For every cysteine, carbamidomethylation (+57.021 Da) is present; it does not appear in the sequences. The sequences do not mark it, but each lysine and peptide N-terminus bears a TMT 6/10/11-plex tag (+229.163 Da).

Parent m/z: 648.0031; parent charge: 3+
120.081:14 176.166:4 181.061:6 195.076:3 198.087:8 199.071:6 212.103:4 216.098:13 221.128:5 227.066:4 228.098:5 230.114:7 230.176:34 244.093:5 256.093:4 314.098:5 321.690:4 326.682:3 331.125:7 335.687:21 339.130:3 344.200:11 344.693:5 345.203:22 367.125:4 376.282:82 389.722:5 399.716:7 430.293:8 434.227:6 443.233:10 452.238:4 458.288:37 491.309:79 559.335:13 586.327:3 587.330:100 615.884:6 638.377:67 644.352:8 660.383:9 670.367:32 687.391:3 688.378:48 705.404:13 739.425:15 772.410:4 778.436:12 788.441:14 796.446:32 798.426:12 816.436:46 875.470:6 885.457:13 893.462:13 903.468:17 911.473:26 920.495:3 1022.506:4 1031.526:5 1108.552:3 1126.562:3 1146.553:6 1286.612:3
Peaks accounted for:
mz,ion
376.282,y1
491.309,y2
638.377,y3
739.425,y4
796.446,y5
911.473,y6
1126.562,y8
345.203,b1
458.288,b2
587.330,b3
688.378,b4
816.436,b5
903.468,b6
1031.526,b7
1146.553,b8
778.436,y5-H2O
389.722,y5-H2O++
893.462,y6-H2O
1022.506,y7-NH3
1108.552,y8-H2O
670.367,b4-H2O
798.426,b5-H2O
885.457,b6-H2O
1286.612,b10-H2O
430.293,a2
559.335,a3
660.383,a4
788.441,a5
875.470,a6
198.087,internal-QS-H2O
212.103,internal-TQ-H2O
216.098,internal-QS
230.114,internal-TQ
244.093,internal-QD
331.125,internal-SQD
120.081,imm. F
Peptide candidates:
* DLETQSQDGTFDK (0.99)
Modifications: only the fixed ones; Elemental formula: C77[13C]8H134N18[15N]2O31; Explained intensity: 80%; Cleavages seen: 12 of 12; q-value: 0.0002; Protein's organism: Escherichia coli

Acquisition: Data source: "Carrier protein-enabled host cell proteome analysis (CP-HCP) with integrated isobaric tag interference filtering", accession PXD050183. Sampled organism(s): Escherichia coli. Experimental condition: strain: DH5-alpha; material: cell lysate digest; medium: LB broth. Proteins were cut into peptides with trypsin. Instrument: Orbitrap Fusion, HCD.